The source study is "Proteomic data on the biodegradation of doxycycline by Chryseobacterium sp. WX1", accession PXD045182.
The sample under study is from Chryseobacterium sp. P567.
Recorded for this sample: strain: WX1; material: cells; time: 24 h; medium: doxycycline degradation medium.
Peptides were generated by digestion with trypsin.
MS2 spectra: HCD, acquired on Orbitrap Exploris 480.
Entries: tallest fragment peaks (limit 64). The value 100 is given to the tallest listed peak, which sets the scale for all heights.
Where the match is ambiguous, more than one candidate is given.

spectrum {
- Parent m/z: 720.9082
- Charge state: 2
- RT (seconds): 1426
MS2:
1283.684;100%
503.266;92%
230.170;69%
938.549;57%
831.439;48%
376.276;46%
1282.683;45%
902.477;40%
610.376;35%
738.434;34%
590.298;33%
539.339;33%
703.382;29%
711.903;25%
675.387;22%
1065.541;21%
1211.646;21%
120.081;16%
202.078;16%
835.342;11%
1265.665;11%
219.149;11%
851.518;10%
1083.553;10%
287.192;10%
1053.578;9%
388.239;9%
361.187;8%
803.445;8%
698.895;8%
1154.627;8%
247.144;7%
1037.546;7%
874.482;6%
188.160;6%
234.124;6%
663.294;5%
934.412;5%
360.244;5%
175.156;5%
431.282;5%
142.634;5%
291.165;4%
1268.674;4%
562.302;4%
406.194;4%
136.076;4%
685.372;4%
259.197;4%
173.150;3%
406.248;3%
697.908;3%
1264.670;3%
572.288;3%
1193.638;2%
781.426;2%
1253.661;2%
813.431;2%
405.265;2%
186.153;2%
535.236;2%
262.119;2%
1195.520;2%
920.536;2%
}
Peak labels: {"376.276": "y1", "539.339": "y2", "610.376": "y3", "738.434": "y4", "851.518": "y5", "938.549": "y6", "1053.578": "y7", "1154.627": "y8", "287.192": "b1", "388.239": "b2", "503.266": "b3", "590.298": "b4", "703.382": "b5", "831.439": "b6", "902.477": "b7", "1065.541": "b8", "920.536": "y6-18", "572.288": "b4-18", "685.372": "b5-18", "813.431": "b6-18", "259.197": "a1", "360.244": "a2", "562.302": "a4", "675.387": "a5", "803.445": "a6", "874.482": "a7", "1037.546": "a8", "711.903": "parent-18^2", "136.076": "imm Y", "230.170": "tag ion"}
Best match: (tmt)-GTDSIQAYK(tmt)
Estimated confidence: firm, 99%
Mods: a TMT 6/10/11-plex tag on the N-terminus and a TMT 6/10/11-plex tag on K9; Molecular formula: C58[13C]8H107N13[15N]2O20; Calculated monoisotopic mass: 1439.8026 Da; Bond coverage: 8 of 8; Measured neutral mass: 1439.802 Da; Residues the ladder does not order: none